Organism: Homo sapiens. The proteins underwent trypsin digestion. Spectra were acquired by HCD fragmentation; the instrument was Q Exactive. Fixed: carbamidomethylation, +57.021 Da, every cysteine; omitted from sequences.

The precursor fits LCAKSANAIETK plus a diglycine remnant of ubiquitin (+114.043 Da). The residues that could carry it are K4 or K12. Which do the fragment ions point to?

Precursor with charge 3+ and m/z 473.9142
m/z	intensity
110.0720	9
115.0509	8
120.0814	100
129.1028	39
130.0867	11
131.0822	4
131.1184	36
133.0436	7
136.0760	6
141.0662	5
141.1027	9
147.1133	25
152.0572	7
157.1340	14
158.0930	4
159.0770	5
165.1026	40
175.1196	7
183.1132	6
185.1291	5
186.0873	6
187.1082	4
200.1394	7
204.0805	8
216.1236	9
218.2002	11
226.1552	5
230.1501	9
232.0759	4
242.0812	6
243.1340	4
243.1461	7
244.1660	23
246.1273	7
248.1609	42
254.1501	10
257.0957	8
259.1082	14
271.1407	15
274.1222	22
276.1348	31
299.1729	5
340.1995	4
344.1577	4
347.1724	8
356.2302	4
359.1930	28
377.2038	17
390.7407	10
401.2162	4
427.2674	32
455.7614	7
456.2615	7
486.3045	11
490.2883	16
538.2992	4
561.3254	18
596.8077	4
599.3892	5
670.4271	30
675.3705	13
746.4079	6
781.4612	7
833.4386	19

Evidence: y1 at 147.1133, y2 at 248.1609 and y8 at 833.4386. Fits K4. Does not fit K12. It sits on K4: LCAK(+114.04)SANAIETK.

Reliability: secure
Assigned peaks: {"y1-H2O": 129.1028, "y1-NH3": 130.0867, "imm C(cam)": 133.0436, "y1": 147.1133, "y2-H2O": 230.1501, "a2": 246.1273, "y2": 248.1609, "b2": 274.1222, "int(NAI)": 299.1729, "int(SANA)": 344.1577, "y3-H2O": 359.1930, "y3": 377.2038, "int(AK(+114.04)S)": 401.2162, "y4": 490.2883, "y5": 561.3254, "y6": 675.3705, "y7": 746.4079, "y8": 833.4386}